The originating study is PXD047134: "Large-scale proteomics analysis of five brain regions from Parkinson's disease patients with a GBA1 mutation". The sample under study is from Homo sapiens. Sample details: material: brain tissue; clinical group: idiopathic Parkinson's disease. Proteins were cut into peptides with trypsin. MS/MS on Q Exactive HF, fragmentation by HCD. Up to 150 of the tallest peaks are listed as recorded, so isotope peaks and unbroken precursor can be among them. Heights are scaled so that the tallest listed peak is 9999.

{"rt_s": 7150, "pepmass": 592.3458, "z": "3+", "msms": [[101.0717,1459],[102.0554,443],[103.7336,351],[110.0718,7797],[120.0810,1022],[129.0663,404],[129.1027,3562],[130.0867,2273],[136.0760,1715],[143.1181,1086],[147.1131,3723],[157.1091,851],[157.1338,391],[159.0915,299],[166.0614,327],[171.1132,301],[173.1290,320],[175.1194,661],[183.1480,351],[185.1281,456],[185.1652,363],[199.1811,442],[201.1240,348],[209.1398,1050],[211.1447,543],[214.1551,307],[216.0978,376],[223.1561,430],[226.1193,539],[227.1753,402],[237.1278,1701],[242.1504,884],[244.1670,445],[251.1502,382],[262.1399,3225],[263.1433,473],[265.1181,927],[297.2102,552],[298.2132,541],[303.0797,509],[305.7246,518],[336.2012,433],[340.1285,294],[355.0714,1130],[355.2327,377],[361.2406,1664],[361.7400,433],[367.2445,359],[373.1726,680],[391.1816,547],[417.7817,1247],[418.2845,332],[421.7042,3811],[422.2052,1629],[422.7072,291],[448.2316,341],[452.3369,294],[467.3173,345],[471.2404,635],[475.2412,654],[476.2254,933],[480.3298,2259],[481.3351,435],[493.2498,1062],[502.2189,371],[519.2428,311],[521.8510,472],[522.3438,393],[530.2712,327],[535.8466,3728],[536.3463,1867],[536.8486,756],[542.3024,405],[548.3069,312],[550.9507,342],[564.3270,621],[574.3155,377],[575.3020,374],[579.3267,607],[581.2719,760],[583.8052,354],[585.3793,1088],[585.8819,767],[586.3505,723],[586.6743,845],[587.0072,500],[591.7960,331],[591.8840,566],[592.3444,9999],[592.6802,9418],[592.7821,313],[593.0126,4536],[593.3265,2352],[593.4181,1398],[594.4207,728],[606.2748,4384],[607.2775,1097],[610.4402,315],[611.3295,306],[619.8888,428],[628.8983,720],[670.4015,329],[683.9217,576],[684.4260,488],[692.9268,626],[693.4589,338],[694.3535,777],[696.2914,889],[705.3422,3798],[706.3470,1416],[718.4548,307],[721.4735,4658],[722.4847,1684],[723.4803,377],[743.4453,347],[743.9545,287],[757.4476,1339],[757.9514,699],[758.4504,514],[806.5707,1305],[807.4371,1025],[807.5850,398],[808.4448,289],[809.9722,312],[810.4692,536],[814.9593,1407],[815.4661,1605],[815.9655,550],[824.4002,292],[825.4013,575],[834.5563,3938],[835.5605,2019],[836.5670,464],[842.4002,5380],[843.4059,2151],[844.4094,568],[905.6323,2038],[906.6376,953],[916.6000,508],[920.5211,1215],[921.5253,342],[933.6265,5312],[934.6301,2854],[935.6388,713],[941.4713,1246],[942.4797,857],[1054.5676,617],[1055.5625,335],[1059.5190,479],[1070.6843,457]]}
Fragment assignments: 147.1131 y1; 262.1399 y2; 391.1816 y3; 519.2428 y4; 606.2748 y5; 705.3422 y6; 842.4002 y7; 421.7042 y7^2; 941.4713 y8; 471.2404 y8^2; 367.2445 b3; 480.3298 b4; 297.2102 b5^2; 721.4735 b6; 361.2406 b6^2; 834.5563 b7; 417.7817 b7^2; 933.6265 b8; 467.3173 b8^2; 1070.6843 b9; 535.8466 b9^2; 585.3793 b10^2; 628.8983 b11^2; 692.9268 b12^2; 757.4476 b13^2; 814.9593 b14^2; 129.1027 y1-18; 130.0867 y1-17; 373.1726 y3-18; 502.2189 y4-17; 175.1194 b3-18^2; 916.6000 b8-17; 619.8888 b11-18^2; 683.9217 b12-18^2; 452.3369 a4; 905.6323 a8; 586.6743 p-17^3; 592.3444 p^3; 183.1480 internal-PL-28; 199.1811 internal-LI-28; 211.1447 internal-PL; 214.1551 internal-LQ-28; 216.0978 internal-SQ; 227.1753 internal-LI; 242.1504 internal-LQ; 336.2012 internal-VHV; 355.2327 internal-ILQ; 101.0717 imm(Q); 102.0554 imm(E); 110.0718 imm(H); 263.1433 y2 iso1; 361.7400 b6^2 iso1; 418.2845 b7^2 iso1; 422.2052 y7^2 iso1; 422.7072 y7^2 iso2; 481.3351 b4 iso1; 536.3463 b9^2 iso1; 536.8486 b9^2 iso2; 585.8819 b10^2 iso1; 587.0072 p-17^3 iso1; 592.6802 p^3 iso1; 593.0126 p^3 iso2; 607.2775 y5 iso1; 684.4260 b12-18^2 iso1; 706.3470 y6 iso1; 757.9514 b13^2 iso1; 758.4504 b13^2 iso2; 815.4661 b14^2 iso1; 815.9655 b14^2 iso2; 835.5605 b7 iso1; 836.5670 b7 iso2; 843.4059 y7 iso1; 844.4094 y7 iso2; 906.6376 a8 iso1; 934.6301 b8 iso1; 935.6388 b8 iso2; 942.4797 y8 iso1
Sequence: RPLILQLVHVSQEDK
Estimated confidence: near certain, 99%
Other contenders: none in contention
Chemical formula: C79H135N23O23; Monoisotopic mass: 1774.0101 Da; Mass error: +3.1 ppm; Explained intensity: 74%; Cleavages seen: 12 of 14